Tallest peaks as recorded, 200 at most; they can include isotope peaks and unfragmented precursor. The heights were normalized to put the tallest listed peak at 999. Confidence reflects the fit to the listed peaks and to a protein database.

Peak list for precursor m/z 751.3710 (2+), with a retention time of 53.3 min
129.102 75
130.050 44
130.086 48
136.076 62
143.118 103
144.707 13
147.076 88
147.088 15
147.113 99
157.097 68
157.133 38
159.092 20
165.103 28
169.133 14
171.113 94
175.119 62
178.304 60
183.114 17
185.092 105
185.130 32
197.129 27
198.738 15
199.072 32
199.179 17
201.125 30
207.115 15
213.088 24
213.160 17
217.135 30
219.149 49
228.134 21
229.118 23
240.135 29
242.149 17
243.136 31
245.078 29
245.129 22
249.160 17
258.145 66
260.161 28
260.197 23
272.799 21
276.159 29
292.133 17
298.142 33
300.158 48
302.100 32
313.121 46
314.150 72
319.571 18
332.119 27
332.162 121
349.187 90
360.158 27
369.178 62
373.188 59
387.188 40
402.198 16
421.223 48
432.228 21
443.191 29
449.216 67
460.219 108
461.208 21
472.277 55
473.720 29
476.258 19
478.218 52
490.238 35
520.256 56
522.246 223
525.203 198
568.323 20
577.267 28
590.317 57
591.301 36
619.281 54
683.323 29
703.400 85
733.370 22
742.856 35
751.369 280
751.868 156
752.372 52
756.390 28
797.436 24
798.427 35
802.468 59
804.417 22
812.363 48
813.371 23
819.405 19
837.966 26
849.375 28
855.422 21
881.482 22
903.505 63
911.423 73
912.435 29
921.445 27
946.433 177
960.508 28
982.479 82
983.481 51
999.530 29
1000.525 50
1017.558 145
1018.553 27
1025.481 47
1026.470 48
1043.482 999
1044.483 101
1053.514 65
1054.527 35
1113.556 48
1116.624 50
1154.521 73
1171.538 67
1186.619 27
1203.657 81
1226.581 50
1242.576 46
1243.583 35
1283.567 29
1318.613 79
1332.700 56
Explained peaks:
147.113: y1+ +K
276.159: y2+ +E
478.218: y4+ +SD
591.301: y5+ +L
819.405: y7+ +EV
982.479: y8+ +Y
1053.514: y9+ +A
449.216: b4+
520.256: b5+ +A
683.323: b6+ +Y
812.363: b7+ +E
911.423: b8+ +V
1226.581: b11+ +LSD
129.102: y1-H2O+
130.086: y1-NH3+
258.145: y2-H2O+
207.115: b2-H2O+
197.129: a2+
421.223: a4+
742.856: parent-NH3++
751.369: parent++
136.076: Y immonium
751.868: parent++ isotope
752.372: parent++ 2nd isotope
813.371: b7+ isotope
983.481: y8+ isotope
1054.527: y9+ isotope
Ranked matches:
1. [Gln->pyro-Glu]-QISHAYEVLSDEK (0.90)
Modified residues: cyclisation to pyroglutamate on the N-terminus; Monoisotopic mass: 1500.7096 Da; Backbone bonds with an ion: 8 of 12; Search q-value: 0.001; Observed mass: 1500.727 Da; Order not shown by the fragments: Q1-H4, S10-D11

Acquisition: The sample: organism: Diploria labyrinthiformis; material: coral nubbin (tissue with skeleton). Digested with trypsin. For these measurements the instrument was Orbitrap Fusion Lumos.